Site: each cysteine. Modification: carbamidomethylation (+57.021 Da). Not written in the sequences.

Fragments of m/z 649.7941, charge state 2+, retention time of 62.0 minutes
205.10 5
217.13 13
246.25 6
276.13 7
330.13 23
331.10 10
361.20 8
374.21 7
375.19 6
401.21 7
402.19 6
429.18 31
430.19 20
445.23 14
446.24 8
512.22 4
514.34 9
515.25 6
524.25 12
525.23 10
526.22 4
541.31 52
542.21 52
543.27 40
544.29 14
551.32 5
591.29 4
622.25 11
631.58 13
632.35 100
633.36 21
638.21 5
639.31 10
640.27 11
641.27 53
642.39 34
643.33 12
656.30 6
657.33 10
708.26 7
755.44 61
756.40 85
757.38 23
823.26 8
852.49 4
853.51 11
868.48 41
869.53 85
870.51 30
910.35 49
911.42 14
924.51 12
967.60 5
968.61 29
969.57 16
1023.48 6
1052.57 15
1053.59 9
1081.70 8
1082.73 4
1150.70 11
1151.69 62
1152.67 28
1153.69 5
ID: FGAISDWM[Oxidation]EAR
Confidence: fairly high
Molecular formula: C57H83N15O18S
Mass error: -1.9 ppm
Explained intensity: 21%
Backbone bonds with an ion: 8 of 10
Source protein: Uncharacterized electron transport protein YkgF (ykgF, P77536)
Protein positions: 440-450
Precursor neutral mass: 1297.574 Da
Order not shown by the fragments: W7-M8, A10-R11
Peaks accounted for:
205.10 5 b2
217.13 13 unknown
246.25 6 y2
276.13 7 b3
330.13 23 unknown
331.10 10 unknown
361.20 8 a4
374.21 7 unknown
375.19 6 unknown
401.21 7 unknown
402.19 6 unknown
429.18 31 unknown
430.19 20 unknown
445.23 14 unknown
446.24 8 unknown
512.22 4 y8^2
514.34 9 unknown
515.25 6 unknown
524.25 12 unknown
525.23 10 unknown
526.22 4 unknown
541.31 52 unknown
542.21 52 unknown
543.27 40 unknown
544.29 14 unknown
551.32 5 unknown
591.29 4 b6
622.25 11 unknown
631.58 13 unknown
632.35 100 unknown
633.36 21 unknown
638.21 5 unknown
639.31 10 unknown
640.27 11 unknown
641.27 53 prec-H2O^2
642.39 34 unknown
643.33 12 unknown
656.30 6 unknown
657.33 10 unknown
708.26 7 y5
755.44 61 unknown
756.40 85 unknown
757.38 23 unknown
823.26 8 y6
852.49 4 unknown
853.51 11 unknown
868.48 41 unknown
869.53 85 unknown
870.51 30 unknown
910.35 49 y7
911.42 14 y7 isotope
924.51 12 b8
967.60 5 unknown
968.61 29 unknown
969.57 16 unknown
1023.48 6 y8
1052.57 15 unknown
1053.59 9 unknown
1081.70 8 unknown
1082.73 4 unknown
1150.70 11 unknown
1151.69 62 y10
1152.67 28 y10 isotope
1153.69 5 unknown

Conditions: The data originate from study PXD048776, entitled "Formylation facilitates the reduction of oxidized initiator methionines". Organism: Escherichia coli. Experimental condition: method: C18 nanoLC, Orbitrap Fusion Lumos, positive mode, DDA CID. Enzyme: trypsin. Ion dissociation was performed by CID. Fragment m/z values are accurate only to about 0.5.